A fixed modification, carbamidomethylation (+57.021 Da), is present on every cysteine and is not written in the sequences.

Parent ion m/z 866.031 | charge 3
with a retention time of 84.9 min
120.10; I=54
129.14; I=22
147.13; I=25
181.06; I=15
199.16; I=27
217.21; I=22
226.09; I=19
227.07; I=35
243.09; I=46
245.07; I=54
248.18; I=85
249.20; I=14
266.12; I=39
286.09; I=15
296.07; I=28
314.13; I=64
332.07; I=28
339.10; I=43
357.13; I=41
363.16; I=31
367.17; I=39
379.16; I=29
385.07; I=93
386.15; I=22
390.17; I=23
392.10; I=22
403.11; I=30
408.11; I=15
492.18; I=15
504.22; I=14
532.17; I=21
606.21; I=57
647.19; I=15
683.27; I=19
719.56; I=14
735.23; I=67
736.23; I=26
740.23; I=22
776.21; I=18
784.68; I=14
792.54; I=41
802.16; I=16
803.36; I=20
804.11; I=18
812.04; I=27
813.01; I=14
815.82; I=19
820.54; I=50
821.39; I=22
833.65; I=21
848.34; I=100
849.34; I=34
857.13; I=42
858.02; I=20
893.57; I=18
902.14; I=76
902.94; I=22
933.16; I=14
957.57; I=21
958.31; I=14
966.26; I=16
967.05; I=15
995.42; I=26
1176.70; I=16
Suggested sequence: EDSAFDEYCNKNQFLENEDTK, 99%
Mods: only the fixed ones | Monoisotopic mass: 2595.0707 Da | Backbone bonds with an ion: 15 of 20 | Neutral mass: 2595.071 Da
Assigned peaks: 120.10 [imm(F)]; 129.14 [y1-H2O]; 147.13 [y1]; 227.07 [b2-H2O]; 245.07 [b2]; 248.18 [y2]; 332.07 [b3]; 363.16 [y3]; 385.07 [b4-H2O]; 386.15 [b4-H2O M+1]; 403.11 [b4]; 492.18 [y4]; 532.17 [b5-H2O]; 606.21 [y5]; 647.19 [b6-H2O]; 683.27 [y11^2 or y16^3]; 735.23 [y6]; 736.23 [y6 M+1]; 740.23 [y12^2]; 776.21 [b7-H2O]; 784.68 [y19^3]; 820.54 [y13^2]; 848.34 [y7]; 849.34 [y7 M+1]; 902.14 [y14^2]; 966.26 [y15^2]; 995.42 [y8]; 1176.70 [y19^2]

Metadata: The protein sample was treated with trypsin for digestion. Fragmentation was carried out by HCD. Expect fragment mass errors of up to 0.5 m/z.